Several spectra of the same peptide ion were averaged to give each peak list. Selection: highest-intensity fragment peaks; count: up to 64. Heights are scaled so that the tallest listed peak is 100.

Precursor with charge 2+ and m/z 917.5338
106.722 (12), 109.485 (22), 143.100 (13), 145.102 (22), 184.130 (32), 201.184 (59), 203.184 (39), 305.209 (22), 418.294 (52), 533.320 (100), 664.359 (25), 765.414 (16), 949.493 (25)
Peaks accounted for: 418.29 -> b(1) +[+304.2054]-I; 533.32 -> b(2) +D; 664.36 -> b(3) +M; 765.41 -> b(4) +T; 949.49 -> b(6)-H2O; 305.21 -> whole tag
Candidates, best first:
1. [+304.2054]-IDMTTTVLGFK[+304.2054]	0.90
Modifications: an iTRAQ 8-plex tag on the N-terminus and an iTRAQ 8-plex tag on K11; Monoisotopic mass: 1833.0531 Da; Intensity explained: 55%; Bonds covered: 4 of 10; Protein match: Glycolate oxidase 1 (GLO1, Q9LRR9); Stretches of unproven order: T5-K11

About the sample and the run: The sample is from Arabidopsis thaliana. Which fragmentation method? HCD.